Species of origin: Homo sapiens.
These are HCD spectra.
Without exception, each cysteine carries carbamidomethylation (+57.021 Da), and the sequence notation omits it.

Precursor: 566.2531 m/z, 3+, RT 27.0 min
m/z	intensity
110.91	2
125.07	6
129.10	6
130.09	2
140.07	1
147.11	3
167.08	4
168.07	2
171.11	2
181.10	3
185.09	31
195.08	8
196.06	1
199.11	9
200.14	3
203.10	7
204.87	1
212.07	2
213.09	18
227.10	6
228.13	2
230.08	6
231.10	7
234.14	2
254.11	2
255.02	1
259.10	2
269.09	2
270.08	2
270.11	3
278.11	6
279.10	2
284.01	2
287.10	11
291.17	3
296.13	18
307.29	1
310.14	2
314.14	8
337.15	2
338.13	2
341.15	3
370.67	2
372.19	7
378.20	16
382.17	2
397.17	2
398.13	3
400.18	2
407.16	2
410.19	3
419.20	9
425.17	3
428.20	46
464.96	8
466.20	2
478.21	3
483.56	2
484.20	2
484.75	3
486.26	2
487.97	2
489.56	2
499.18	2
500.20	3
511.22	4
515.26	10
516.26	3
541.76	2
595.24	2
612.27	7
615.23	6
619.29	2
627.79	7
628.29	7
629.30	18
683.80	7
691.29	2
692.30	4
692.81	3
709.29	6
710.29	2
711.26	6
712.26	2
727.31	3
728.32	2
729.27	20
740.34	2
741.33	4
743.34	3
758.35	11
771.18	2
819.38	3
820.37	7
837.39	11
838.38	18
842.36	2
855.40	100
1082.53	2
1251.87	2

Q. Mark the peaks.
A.
147.11 → y1
234.14 → y2
291.17 → y3
378.20 → y4
515.26 → y5
629.30 → y6
758.35 → y7
855.40 → y8
428.20 → y8 2+
484.75 → y9 2+
1082.53 → y10
541.76 → y10 2+
627.79 → y12 2+
213.09 → b2
314.14 → b3
500.20 → b5
615.23 → b6
729.27 → b7
842.36 → b8
129.10 → y1-H2O
130.09 → y1-NH3
612.27 → y6-NH3
740.34 → y7-H2O
741.33 → y7-NH3
370.67 → y7-H2O 2+
837.39 → y8-H2O
838.38 → y8-NH3
419.20 → y8-H2O 2+
683.80 → y13-NH3 2+
195.08 → b2-H2O
296.13 → b3-H2O
425.17 → b4-H2O
711.26 → b7-H2O
185.09 → a2
171.11 → internal-PT-CO
181.10 → internal-PT-H2O
199.11 → internal-PT
200.14 → internal-NL-CO
203.10 → internal-TE-CO
227.10 → internal-PE
228.13 → internal-NL
230.08 → internal-DN
231.10 → internal-TE
287.10 → internal-GDN
341.15 → internal-PEN
400.18 → internal-GDNL
478.21 → internal-PENH
628.29 → y12 2+ isotope

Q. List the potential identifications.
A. DPTEGDNLPENHSGSK
Probability: 99%

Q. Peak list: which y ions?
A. y1, y2, y3, y4, y5, y6, y7, y8, y9, y10 and y12.

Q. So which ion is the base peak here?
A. The peak at m/z 855.40 belongs to y8, i.e. the last 8 residues (PENHSGSK), charge 1+.

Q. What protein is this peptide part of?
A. Alsin (ALS2, Q96Q42), residues 642 to 657.

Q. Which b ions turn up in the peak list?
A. b2, b3, b5, b6, b7 and b8.